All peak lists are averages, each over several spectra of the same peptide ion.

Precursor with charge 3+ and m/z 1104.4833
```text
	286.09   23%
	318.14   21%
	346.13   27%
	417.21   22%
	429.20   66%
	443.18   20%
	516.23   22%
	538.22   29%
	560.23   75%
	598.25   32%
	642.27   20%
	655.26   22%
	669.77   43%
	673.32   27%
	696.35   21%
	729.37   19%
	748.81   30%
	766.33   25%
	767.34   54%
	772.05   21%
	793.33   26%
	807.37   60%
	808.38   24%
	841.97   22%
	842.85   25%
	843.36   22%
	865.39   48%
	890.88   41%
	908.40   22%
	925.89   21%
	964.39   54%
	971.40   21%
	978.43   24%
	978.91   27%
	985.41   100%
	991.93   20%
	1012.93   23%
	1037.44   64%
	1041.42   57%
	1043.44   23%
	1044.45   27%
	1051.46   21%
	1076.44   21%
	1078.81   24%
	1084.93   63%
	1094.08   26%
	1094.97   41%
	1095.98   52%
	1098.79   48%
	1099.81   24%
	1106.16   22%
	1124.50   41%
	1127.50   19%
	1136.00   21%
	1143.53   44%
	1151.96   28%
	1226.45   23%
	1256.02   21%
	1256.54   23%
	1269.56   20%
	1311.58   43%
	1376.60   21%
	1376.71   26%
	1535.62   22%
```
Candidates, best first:
* DIEAMLQNEVSGPDGATSSAGSSANDFDGAGGGAR [strong, 90%]
Chemical formula: C132H207N41O57S | Intensity explained: 44%
Marked peaks: y5 = 417.21; y9 = 807.37; y15++ = 669.77; y17++ = 748.81; y19++ = 842.85; y22++ = 964.39; y23++ = 1012.93; y24++ = 1041.42; y25++ = 1084.93; y28++ = 1256.02; y30++ = 1376.60; y32+++ = 985.41; b4 = 429.20; b5 = 560.23; b6 = 673.32; b9 = 1044.45; b10 = 1143.53; y25-NH3++ = 1076.44; b12-H2O = 1269.56; prec-NH3+++ = 1098.79; y9 13C = 808.38; y19++ 13C = 843.36; y28++ 13C = 1256.54

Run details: The sample originates from Zea mays. Tandem mass spectra were obtained by CID.